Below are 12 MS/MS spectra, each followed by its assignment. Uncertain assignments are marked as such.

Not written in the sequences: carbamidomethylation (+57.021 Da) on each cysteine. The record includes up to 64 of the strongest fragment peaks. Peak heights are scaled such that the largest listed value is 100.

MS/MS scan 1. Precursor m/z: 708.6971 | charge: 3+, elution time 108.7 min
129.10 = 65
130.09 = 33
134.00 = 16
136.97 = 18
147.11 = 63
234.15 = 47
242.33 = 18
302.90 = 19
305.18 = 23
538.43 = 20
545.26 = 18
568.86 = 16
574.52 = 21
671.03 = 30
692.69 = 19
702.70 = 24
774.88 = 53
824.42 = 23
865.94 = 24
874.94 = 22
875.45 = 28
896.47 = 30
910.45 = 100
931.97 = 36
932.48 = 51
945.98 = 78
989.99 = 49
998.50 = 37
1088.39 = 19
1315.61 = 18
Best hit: DYCRILERLEAEVTAASK
Confidence in the match: 0.90
Alternatives: none found
Interpreted peaks: 147.11 y1, 234.15 y2, 305.18 y3, 774.88 b12²⁺, 824.42 b13²⁺, 874.94 b14²⁺, 910.45 b15²⁺, 945.98 b16²⁺, 129.10 y1-H2O, 130.09 y1-NH3, 545.26 b8-NH3²⁺, 865.94 b14-H2O²⁺, 702.70 precursor-H2O³⁺, 875.45 b14²⁺ isotope

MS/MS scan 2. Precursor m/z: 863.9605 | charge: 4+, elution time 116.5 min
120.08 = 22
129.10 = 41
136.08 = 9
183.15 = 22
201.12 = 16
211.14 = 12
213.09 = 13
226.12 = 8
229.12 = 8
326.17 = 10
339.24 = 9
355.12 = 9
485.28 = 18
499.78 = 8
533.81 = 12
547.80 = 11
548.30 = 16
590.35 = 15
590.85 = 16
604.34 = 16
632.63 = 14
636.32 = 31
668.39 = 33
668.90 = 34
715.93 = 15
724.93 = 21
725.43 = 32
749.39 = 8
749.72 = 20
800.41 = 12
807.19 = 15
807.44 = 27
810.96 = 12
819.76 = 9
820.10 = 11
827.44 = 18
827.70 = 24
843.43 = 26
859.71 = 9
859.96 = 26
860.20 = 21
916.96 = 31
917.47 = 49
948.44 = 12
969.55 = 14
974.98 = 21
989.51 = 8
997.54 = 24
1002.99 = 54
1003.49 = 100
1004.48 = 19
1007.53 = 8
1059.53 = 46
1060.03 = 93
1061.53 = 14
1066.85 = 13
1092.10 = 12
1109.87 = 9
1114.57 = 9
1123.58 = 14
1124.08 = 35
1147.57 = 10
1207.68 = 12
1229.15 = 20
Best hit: (ac)-ADSGLKRNIPIKLGDFSVIDTEFSSIRERF
Confidence in the match: 0.90
Alternatives: none found
Interpreted peaks: 226.12 y3²⁺, 807.44 y6, 636.32 y10²⁺, 843.43 y14²⁺, 916.96 y15²⁺, 1002.99 y17²⁺, 1059.53 y18²⁺, 1123.58 y19²⁺, 749.39 y19³⁺, 997.54 b9, 547.80 b10²⁺, 1207.68 b11, 604.34 b11²⁺, 668.39 b12²⁺, 724.93 b13²⁺, 810.96 b15²⁺, 1114.57 y19-H2O²⁺, 355.12 b4-H2O, 715.93 b13-H2O²⁺, 969.55 a9, 339.24 internal-PIK, 120.08 imm F, 668.90 b12²⁺ isotope, 725.43 b13²⁺ isotope, 749.72 y19³⁺ isotope, 917.47 y15²⁺ isotope, 1003.49 y17²⁺ isotope, 1060.03 y18²⁺ isotope, 1124.08 y19²⁺ isotope

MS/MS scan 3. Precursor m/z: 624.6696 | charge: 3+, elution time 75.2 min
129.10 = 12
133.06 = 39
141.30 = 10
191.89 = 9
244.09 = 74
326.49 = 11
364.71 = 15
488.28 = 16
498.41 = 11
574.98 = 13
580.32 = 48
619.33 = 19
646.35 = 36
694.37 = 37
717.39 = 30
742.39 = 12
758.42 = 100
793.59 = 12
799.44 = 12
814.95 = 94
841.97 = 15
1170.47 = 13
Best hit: DQLKSRLENAASALREA
Confidence in the match: 0.90
Alternatives: none found
Interpreted peaks: 488.28 y4, 646.35 y6, 717.39 y7, 694.37 y13²⁺, 758.42 y14²⁺, 814.95 y15²⁺, 244.09 b2, 364.71 b6²⁺

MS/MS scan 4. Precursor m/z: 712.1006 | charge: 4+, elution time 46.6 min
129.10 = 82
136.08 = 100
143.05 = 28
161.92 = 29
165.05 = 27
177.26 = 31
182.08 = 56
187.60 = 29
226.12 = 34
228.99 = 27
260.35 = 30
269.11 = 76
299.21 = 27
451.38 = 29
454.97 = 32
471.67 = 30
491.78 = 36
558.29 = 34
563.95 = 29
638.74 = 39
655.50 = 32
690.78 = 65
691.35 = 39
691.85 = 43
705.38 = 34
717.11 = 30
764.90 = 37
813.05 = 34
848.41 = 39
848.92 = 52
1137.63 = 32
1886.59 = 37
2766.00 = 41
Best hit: GKIKQEPVEQEDQADVSVKNEPQSY
Confidence in the match: 0.90
Alternatives: none found
Interpreted peaks: 182.08 y1, 269.11 y2, 299.21 b3, 1137.63 b10, 691.35 b12²⁺, 848.41 b15²⁺, 136.08 imm Y, 691.85 b12²⁺ isotope, 848.92 b15²⁺ isotope

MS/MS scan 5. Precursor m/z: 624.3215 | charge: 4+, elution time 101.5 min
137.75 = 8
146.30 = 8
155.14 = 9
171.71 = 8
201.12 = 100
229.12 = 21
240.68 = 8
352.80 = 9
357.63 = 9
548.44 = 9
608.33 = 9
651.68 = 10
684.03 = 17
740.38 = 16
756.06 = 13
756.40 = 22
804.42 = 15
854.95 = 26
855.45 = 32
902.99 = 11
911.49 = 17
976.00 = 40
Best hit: DLTDVELTKYLFRYTRSMKD
Confidence in the match: 0.90
Alternatives: none found
Interpreted peaks: 740.38 y11²⁺, 804.42 y12²⁺, 854.95 y13²⁺, 911.49 y14²⁺, 976.00 y15²⁺, 684.03 y16³⁺, 756.06 y18³⁺, 229.12 b2, 902.99 y14-NH3²⁺, 201.12 a2, 756.40 y18³⁺ isotope, 855.45 y13²⁺ isotope

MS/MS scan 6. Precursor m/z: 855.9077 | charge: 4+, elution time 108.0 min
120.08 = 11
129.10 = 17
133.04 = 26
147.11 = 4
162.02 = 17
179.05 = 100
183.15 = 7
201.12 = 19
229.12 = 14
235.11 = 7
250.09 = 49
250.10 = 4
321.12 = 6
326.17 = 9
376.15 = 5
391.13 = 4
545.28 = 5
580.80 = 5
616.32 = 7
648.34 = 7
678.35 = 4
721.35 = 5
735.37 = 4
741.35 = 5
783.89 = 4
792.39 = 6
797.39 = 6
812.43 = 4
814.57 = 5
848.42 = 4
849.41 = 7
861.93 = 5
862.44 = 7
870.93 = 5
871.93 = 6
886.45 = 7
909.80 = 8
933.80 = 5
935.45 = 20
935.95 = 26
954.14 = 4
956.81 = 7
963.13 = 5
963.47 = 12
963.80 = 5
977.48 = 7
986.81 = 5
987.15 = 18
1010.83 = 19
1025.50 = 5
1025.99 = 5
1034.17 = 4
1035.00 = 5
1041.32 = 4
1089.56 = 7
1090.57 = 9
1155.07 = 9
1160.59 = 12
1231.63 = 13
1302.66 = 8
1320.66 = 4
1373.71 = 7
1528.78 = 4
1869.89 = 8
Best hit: DFGPERFKLTECLFEPTLGAPHLACAAAAAC
Confidence in the match: 0.90
Alternatives: none found
Interpreted peaks: 179.05 y1, 250.09 y2, 321.12 y3, 977.48 b8, 1090.57 b9, 1320.66 b11, 797.39 b13²⁺, 870.93 b14²⁺, 1869.89 b15, 935.45 b15²⁺, 1155.07 b20²⁺, 848.42 b22³⁺, 909.80 b24³⁺, 963.13 b25³⁺, 986.81 b26³⁺, 1034.17 b28³⁺, 1302.66 b11-H2O, 861.93 b14-H2O²⁺, 1025.99 b17-NH3²⁺, 235.11 a2, 391.13 internal-TEC, 120.08 imm F, 133.04 imm C(cam), 935.95 b15²⁺ isotope, 963.47 b25³⁺ isotope

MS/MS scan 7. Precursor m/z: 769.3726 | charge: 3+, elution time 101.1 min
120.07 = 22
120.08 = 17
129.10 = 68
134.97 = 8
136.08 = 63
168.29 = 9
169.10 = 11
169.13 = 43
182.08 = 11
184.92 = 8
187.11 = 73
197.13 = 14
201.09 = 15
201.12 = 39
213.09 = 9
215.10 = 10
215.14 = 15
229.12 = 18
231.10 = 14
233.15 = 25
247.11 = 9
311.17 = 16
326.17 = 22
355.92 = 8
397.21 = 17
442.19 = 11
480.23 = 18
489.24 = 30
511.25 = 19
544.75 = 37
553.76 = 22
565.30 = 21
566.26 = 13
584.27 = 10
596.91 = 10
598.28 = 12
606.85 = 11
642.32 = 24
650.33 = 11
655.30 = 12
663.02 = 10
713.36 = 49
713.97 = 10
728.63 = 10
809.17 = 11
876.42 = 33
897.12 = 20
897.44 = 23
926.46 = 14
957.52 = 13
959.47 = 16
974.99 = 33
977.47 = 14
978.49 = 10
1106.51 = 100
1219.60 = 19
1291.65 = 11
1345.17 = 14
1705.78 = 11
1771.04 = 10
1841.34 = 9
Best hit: DARDALAYTELAADSPAAAAELT
Confidence in the match: 0.90
Alternatives: none found
Interpreted peaks: 120.07 y1, 233.15 y2, 642.32 b6, 713.36 b7, 876.42 b8, 977.47 b9, 489.24 b9²⁺, 1106.51 b10, 553.76 b10²⁺, 1219.60 b11, 215.14 y2-H2O, 959.47 b9-H2O, 480.23 b9-H2O²⁺, 544.75 b10-H2O²⁺, 311.17 internal-PAAA, 511.25 internal-PAAAAE, 136.08 imm Y

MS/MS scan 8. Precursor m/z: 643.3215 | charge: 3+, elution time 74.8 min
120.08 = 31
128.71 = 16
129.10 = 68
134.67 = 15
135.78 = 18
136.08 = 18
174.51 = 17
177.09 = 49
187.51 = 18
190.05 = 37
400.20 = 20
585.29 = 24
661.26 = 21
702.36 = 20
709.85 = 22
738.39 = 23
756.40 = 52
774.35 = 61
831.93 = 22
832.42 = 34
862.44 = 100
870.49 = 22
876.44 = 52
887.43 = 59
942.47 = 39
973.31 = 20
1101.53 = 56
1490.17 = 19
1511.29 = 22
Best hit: DMERELLVDAPRAPSASA
Confidence in the match: 0.90
Alternatives: none found
Interpreted peaks: 177.09 y2, 756.40 y8, 942.47 y10, 661.26 b5, 774.35 b6, 887.43 b7, 1101.53 b9, 876.44 b16²⁺, 738.39 y8-H2O, 831.93 b15-H2O²⁺, 832.42 b15-H2O²⁺ isotope

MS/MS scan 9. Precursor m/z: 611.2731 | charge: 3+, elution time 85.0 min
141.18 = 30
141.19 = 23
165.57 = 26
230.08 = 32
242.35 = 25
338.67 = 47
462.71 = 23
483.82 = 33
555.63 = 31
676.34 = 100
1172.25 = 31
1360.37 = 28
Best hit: DNPTGWGPAEMPEQFR
Confidence in the match: 0.60
Alternatives: none found
Interpreted peaks: 676.34 y5, 338.67 y5²⁺, 230.08 b2

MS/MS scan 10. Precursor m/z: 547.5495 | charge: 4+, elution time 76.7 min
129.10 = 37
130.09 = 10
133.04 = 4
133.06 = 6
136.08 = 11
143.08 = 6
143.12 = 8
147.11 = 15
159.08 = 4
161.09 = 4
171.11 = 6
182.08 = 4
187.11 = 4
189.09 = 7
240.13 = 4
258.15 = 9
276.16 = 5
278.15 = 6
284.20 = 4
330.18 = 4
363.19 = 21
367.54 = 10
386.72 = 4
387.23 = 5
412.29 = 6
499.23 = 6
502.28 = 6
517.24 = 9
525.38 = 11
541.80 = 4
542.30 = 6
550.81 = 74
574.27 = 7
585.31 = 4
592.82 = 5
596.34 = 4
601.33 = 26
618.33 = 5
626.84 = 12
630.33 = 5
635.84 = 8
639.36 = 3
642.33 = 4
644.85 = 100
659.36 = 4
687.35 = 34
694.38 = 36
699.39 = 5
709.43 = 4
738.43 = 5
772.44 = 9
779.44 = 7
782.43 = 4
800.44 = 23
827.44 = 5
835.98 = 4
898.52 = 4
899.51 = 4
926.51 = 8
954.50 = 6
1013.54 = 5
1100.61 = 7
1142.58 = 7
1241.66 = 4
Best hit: DCKLLGIVSTPVRANTVSEK
Confidence in the match: 0.99
Alternatives: none found
Interpreted peaks: 147.11 y1, 276.16 y2, 363.19 y3, 502.28 y9²⁺, 1100.61 y10, 550.81 y10²⁺, 367.54 y10³⁺, 601.33 y11²⁺, 644.85 y12²⁺, 694.38 y13²⁺, 779.44 y15²⁺, 835.98 y16²⁺, 517.24 b4, 630.33 b5, 687.35 b6, 800.44 b7, 899.51 b8, 592.82 b11²⁺, 542.30 b15³⁺, 129.10 y1-H2O, 130.09 y1-NH3, 258.15 y2-H2O, 541.80 y10-H2O²⁺, 635.84 y12-H2O²⁺, 499.23 b4-H2O, 782.43 b7-H2O, 659.36 a6, 772.44 a7, 143.12 internal-LG-CO, 161.09 internal-ST-CO, 171.11 internal-LG, 187.11 internal-VS, 189.09 internal-ST, 284.20 internal-LLG, 412.29 internal-KLLG, 639.36 internal-PVRANT, 133.04 imm C(cam)

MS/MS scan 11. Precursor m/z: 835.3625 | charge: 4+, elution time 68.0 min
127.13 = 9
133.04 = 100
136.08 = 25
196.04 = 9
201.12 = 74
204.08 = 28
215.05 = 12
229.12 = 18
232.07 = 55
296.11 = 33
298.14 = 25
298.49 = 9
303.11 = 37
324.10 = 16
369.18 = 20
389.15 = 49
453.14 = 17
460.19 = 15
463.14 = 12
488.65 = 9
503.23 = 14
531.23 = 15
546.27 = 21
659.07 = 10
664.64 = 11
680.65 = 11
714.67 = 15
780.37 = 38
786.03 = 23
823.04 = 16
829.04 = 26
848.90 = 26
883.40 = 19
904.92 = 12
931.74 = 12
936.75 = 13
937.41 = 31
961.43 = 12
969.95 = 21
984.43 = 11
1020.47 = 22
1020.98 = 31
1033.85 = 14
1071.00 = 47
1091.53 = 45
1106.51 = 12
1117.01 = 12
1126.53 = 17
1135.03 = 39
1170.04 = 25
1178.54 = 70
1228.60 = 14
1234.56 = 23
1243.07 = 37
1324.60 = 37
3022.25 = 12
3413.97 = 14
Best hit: DLCAACYESGATTNQHTTEHPMQCILSRS
Confidence in the match: 0.99
Alternatives: none found
Interpreted peaks: 1091.53 y9, 546.27 y9²⁺, 1228.60 y10, 780.37 y13²⁺, 848.90 y14²⁺, 969.95 y16²⁺, 1020.47 y17²⁺, 680.65 y17³⁺, 1071.00 y18²⁺, 1106.51 y19²⁺, 1135.03 y20²⁺, 1178.54 y21²⁺, 786.03 y21³⁺, 1243.07 y22²⁺, 829.04 y22³⁺, 1324.60 y23²⁺, 883.40 y23³⁺, 936.75 y24³⁺, 229.12 b2, 389.15 b3, 460.19 b4, 531.23 b5, 1170.04 y21-NH3²⁺, 1234.56 y22-NH3²⁺, 201.12 a2, 503.23 a5, 204.08 internal-CA-CO, 232.07 internal-CA, 296.11 internal-CY-CO, 303.11 internal-CAA, 324.10 internal-CY, 453.14 internal-CYE, 463.14 internal-CAAC, 133.04 imm C(cam), 136.08 imm Y, 1020.98 y17²⁺ isotope

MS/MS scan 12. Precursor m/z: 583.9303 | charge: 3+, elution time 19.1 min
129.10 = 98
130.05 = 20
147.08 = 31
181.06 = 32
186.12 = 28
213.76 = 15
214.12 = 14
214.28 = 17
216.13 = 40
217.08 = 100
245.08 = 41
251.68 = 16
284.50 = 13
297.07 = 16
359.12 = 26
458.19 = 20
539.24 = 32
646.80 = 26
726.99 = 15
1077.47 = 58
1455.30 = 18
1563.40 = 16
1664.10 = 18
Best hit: DENVSKPDGSEKESTQ
Confidence in the match: 0.90
Alternatives: none found
Interpreted peaks: 147.08 y1, 1077.47 y10, 539.24 y10²⁺, 646.80 y12²⁺, 245.08 b2, 359.12 b3, 458.19 b4, 130.05 y1-NH3, 217.08 a2, 186.12 internal-NV-CO, 214.12 internal-NV, 216.13 internal-SK

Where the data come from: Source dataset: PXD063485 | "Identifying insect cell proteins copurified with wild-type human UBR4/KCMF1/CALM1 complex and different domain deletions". The sample was sourced from Trichoplusia ni. Sample details: strain: High Five cells; material: purified recombinant human UBR4/KCMF1/CALM1 complex with copurified insect proteins; extract: HisTrap affinity and size-exclusion purification. Proteolytic enzyme: Asp-N. Spectra were acquired by HCD fragmentation; the instrument was Orbitrap Exploris 480.